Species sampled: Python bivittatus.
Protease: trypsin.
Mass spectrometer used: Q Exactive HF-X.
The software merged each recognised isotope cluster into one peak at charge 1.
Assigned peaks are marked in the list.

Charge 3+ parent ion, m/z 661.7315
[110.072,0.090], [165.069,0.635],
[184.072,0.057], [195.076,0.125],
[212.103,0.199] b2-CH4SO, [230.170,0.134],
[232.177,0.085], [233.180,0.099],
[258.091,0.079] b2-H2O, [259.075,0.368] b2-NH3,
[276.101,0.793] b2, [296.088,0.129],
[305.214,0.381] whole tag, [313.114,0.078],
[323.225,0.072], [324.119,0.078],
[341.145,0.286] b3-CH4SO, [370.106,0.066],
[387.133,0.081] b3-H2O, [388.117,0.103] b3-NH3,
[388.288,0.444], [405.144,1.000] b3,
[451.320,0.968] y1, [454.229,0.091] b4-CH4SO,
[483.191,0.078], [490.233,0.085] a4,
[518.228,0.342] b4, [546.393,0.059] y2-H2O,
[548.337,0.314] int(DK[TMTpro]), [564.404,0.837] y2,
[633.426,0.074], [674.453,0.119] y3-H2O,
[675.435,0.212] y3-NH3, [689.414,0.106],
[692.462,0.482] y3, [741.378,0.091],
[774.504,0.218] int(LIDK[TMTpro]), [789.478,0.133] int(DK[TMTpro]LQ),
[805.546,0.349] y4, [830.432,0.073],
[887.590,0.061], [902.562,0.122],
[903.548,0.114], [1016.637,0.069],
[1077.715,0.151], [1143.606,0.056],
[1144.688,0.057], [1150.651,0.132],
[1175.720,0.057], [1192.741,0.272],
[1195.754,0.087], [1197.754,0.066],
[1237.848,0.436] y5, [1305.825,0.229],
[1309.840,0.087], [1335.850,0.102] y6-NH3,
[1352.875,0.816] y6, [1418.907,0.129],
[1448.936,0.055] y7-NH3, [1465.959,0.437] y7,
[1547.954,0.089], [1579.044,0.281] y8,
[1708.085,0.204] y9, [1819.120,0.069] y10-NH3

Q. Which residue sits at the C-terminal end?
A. K (lysine).

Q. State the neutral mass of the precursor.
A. 1982.173 Da = 3 × (m/z − 1.00728).

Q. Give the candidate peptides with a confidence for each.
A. M[Oxidation]QELIDK[TMTpro]LQLK[TMTpro], 99%

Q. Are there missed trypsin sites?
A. 1 in total, after K7.

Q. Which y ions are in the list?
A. y1, y2, y3, y4, y5, y6, y7, y8 and y9.

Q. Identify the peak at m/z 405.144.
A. That's b3 at m/z 405.144, in other words the first 3 residues (MQE), charge 1+.